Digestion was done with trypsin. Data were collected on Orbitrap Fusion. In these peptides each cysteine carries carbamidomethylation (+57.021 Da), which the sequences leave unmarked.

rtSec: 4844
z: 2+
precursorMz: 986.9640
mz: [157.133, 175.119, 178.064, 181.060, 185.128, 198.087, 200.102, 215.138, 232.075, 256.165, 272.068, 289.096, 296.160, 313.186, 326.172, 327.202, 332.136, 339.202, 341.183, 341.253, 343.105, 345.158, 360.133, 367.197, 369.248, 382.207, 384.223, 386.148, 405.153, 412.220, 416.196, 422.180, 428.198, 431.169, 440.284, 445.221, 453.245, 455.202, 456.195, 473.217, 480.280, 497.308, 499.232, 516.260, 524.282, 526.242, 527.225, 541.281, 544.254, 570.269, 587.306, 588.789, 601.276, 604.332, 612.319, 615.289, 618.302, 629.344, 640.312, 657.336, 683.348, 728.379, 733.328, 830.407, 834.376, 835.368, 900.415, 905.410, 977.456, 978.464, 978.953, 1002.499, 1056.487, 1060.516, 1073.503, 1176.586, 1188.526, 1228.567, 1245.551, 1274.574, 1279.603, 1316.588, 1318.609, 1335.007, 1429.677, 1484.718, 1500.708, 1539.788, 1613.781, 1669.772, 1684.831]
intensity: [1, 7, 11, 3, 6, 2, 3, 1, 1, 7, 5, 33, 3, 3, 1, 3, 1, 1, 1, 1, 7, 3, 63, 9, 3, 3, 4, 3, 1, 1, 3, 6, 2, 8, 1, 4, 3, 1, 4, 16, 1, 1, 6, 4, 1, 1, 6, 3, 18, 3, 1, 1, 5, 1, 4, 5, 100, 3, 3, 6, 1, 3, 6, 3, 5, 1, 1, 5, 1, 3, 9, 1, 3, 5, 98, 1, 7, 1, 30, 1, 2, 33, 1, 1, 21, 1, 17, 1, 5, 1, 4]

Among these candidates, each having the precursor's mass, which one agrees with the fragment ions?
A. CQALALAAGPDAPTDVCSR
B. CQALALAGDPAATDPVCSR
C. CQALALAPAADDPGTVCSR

The answer is B. Matched b and y ions by option: 16 for A, 21 for B and 14 for C.

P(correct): 99%
Assigned peaks:
  175.12 y1
  422.18 y3
  618.30 y5
  733.33 y6
  834.38 y7
  905.41 y8
  1073.50 y10
  1188.53 y11
  1245.55 y12
  1316.59 y13
  1429.68 y14
  1500.71 y15
  1613.78 y16
  1684.83 y17
  289.10 b2
  360.13 b3
  473.22 b4
  544.25 b5
  657.34 b6
  728.38 b7
  900.42 b9
  405.15 y3-NH3
  601.28 y5-NH3
  272.07 b2-NH3
  343.11 b3-NH3
  455.20 b4-H2O
  456.20 b4-NH3
  526.24 b5-H2O
  527.23 b5-NH3
  640.31 b6-NH3
  332.14 a3
  445.22 a4
  516.26 a5
  629.34 a6
  157.13 AL-CO internal
  185.13 AL internal
  200.10 QA internal
  256.17 ALA internal
  313.19 QAL internal
  341.18 PAAT internal
  369.25 ALAL internal
  384.22 QALA internal